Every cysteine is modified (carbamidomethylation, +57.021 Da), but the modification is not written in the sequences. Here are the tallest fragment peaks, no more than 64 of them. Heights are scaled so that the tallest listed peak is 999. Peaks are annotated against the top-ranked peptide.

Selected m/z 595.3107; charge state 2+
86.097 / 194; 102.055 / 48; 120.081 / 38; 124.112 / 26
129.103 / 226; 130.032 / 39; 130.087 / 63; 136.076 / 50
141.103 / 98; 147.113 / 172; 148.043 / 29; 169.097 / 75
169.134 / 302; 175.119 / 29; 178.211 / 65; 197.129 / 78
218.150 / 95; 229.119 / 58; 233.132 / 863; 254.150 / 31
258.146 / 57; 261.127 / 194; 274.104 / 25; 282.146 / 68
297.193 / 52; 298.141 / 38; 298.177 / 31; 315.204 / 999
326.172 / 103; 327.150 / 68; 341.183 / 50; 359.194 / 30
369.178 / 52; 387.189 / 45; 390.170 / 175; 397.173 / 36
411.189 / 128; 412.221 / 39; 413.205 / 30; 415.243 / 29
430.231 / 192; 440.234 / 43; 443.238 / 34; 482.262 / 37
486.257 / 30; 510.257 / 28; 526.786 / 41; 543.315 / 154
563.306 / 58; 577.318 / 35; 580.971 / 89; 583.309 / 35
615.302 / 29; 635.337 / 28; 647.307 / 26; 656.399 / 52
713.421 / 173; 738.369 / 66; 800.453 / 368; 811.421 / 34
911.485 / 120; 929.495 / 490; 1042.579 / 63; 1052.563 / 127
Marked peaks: y3 315.204, a2 233.132, y9 929.495, y8 800.453, y1-H2O 129.103, b2 261.127, L/I immonium 86.097, y4 430.231, b3 390.170, y7 713.421, y1 147.113, y5 543.315, y9-H2O 911.485, b3-CH4SO 326.172, internal PA-CO 141.103, y2 218.150, b2-CH4SO 197.129, internal PA 169.097, y1-NH3 130.087, y10 1042.579, internal ID 229.119, precursor-CH4SO^2 563.306, internal SGI 258.146, y6 656.399, y3-H2O 297.193, E immonium 102.055, internal IESG 387.189, y4-H2O 412.221, b6-CH4SO 583.309, b8-CH4SO 811.421, y3-NH3 298.177, y4-NH3 413.205, b6 647.307, internal ESG 274.104
Potential peptides:
1) M[+15.9949]IESGIIDPAK (0.99)
Matched intensity: 76%
Backbone bonds with an ion: 10 of 10
Precursor neutral mass: 1188.607 Da

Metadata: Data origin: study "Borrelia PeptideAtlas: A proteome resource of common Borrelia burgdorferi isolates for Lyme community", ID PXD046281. The sample originates from Borreliella burgdorferi. Sample details: run type: fraction series; strain: B31-5A4; extract: total proteome, high pH reversed-phase fractionation; fraction: fraction 11.